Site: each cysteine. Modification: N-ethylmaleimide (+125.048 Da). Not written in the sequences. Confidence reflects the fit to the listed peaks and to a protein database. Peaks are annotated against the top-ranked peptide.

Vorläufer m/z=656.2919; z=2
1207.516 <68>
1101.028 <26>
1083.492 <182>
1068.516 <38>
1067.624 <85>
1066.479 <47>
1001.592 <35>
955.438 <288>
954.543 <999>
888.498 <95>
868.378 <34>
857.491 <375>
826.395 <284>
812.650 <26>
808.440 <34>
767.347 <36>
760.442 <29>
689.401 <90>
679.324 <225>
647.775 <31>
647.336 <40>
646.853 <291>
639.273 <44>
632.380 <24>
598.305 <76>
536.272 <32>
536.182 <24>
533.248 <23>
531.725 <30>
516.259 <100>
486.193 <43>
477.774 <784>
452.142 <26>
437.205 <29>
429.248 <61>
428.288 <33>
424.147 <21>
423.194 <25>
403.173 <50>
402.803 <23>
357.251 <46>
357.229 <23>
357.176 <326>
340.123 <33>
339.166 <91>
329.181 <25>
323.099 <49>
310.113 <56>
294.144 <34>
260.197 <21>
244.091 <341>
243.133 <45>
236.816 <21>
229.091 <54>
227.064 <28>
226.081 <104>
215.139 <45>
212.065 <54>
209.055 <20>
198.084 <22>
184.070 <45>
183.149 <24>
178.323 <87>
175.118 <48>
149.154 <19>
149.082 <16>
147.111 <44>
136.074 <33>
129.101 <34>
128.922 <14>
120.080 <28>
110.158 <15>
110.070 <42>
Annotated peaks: 120.080 imm F, 136.074 imm Y, 175.118 y1, 212.065 b2-NH3, 229.091 b2, 340.123 b3-NH3, 403.173 y2, 486.193 b4, 516.259 y3, 533.248 y7-H2O 2+, 647.775 p-NH3 2+, 679.324 y4, 826.395 y5, 955.438 y6, 1066.479 y7-NH3, 1083.492 y7
Ranking: {"NNQEFYLCR": "firm, 99%"}
Modifications: only the fixed ones; Molecular formula: C57H82N16O18S; Explained intensity: 23%; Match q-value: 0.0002; Observed mass: 1310.569 Da; Cleavage: one end was not made by the enzyme; Order taken from the database: none

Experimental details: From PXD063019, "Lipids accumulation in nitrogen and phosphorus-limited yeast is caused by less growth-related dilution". Organisms in this study: Yarrowia lipolytica and Rhodotorula toruloides. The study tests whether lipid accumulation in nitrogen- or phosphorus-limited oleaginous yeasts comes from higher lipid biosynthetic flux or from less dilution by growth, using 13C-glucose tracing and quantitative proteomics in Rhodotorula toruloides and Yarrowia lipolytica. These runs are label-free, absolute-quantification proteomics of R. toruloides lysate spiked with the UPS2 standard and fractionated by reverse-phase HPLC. Sample details: strain: IFO0880; material: cells; method: label-free data-dependent acquisition, Orbitrap Fusion Lumos. For digestion, trypsin was used. Fragmentation = HCD.